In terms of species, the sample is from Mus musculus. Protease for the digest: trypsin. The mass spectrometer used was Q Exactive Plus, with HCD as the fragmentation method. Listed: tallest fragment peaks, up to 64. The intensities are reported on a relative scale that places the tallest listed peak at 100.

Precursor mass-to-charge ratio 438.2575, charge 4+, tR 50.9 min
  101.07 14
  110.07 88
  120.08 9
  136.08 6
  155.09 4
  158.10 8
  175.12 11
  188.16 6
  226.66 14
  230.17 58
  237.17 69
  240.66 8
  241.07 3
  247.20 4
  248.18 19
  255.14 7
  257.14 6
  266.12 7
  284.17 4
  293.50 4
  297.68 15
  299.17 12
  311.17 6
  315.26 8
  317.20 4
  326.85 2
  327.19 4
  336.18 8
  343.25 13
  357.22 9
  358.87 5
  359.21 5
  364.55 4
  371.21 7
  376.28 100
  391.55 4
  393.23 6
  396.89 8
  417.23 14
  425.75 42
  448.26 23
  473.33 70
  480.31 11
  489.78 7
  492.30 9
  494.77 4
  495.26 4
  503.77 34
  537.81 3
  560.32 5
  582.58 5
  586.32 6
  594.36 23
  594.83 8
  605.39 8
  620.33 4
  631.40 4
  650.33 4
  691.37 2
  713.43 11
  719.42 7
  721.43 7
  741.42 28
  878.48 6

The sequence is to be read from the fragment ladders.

The precursor is at m/z 438.2575, its charge is 4+, and its neutral mass is 1749.001 Da.

Start at 19.018 (water plus a proton) and follow the y series from the C-terminus:
y1 376.28: +357.26 = K(+229.16)
y2 473.33: +97.05 = P
y4 631.40: +158.07 = possibly A + S, or G + T
How far from the last y ion to MH+? 1118.61 = a stretch that the mass alone does not identify

The b series goes from the N-terminus, and its starting value is a proton (1.007):
b1 343.25: +342.24 = L/I with the terminal +229.16
b2 480.31: +137.06 = H
b3 594.36: +114.05 = N
b4 741.42: +147.06 = F
b5 878.48: +137.06 = H

The complement of y 631.40 lies 241.14 from b 878.48: possibly L/I + Q

Putting the steps together: [+229.1629]-LHNFH[241.14][158.07]PK[+229.1629]. This is not a full sequence. L stands for leucine or isoleucine, which have the same mass.

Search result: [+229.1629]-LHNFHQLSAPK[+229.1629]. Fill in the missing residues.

- QL: calculated 241.143, observed 241.14
- SA: calculated 158.069, observed 158.07
The peptide's calculated mass is 1749.009 Da.

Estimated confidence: confident
Explained peaks: 101.07 = imm(Q), 110.07 = imm(H), 120.08 = imm(F), 230.17 = whole tag, 237.17 = y2^2, 240.66 = b2^2, 266.12 = int HQ, 293.50 = b5^3, 297.68 = b3^2, 315.26 = a1, 336.18 = b6^3, 343.25 = b1, 371.21 = b4^2, 376.28 = y1, 473.33 = y2, 480.31 = b2, 494.77 = b6-H2O^2, 495.26 = b6-NH3^2, 503.77 = b6^2, 560.32 = b7^2, 594.36 = b3, 594.83 = b8-H2O^2, 631.40 = y4, 713.43 = a4, 741.42 = b4, 878.48 = b5